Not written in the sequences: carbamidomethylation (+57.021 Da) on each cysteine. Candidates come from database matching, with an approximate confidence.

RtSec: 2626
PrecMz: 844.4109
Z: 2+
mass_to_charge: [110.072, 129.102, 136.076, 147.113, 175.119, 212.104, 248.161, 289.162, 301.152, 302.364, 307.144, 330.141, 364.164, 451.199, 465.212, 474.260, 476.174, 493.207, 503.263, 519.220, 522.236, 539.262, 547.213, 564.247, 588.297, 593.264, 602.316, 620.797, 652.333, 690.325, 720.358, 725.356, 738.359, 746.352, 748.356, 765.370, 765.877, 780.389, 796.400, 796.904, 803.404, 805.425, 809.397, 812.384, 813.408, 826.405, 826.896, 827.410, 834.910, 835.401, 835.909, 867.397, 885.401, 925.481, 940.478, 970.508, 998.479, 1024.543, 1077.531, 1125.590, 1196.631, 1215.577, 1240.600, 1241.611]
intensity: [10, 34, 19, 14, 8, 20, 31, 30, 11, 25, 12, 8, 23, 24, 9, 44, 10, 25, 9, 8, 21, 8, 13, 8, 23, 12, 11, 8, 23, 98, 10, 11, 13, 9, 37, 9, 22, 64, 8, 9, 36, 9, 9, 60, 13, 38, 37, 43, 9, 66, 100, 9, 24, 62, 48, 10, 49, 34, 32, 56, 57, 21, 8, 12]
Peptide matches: {"GTAAFYHHLPAASGCK": "probable, 90%"}
Modifications: only the fixed ones | Chemical formula: C75H110N22O21S | Monoisotopic mass: 1686.7937 Da | Precursor error: +8.0 ppm | Bond coverage: 13 of 15 | Source protein: Cyclin-I (CCNI, Q14094) | Protein's organism: Homo sapiens | Measured neutral mass: 1686.807 Da
Ion assignments: 147.113 is y_1; 307.144 is y_2; 364.164 is y_3; 451.199 is y_4; 522.236 is y_5; 593.264 is y_6; 690.325 is y_7; 803.404 is y_8; 940.478 is y_9; 1077.531 is y_10; 539.262 is y_10++; 1240.600 is y_11; 620.797 is y_11++; 765.370 is y_14++; 301.152 is b_4; 748.356 is b_7; 885.401 is b_8; 998.479 is b_9; 129.102 is y_1-H2O; 212.104 is b_3-H2O; 867.397 is b_8-H2O; 835.401 is precursor-H2O++; 110.072 is imm H; 136.076 is imm Y; 835.909 is precursor-H2O++ isotope; 1241.611 is y_11 isotope

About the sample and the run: The material is from Homo sapiens. The proteins were cleaved with trypsin. The spectra were recorded with HCD fragmentation.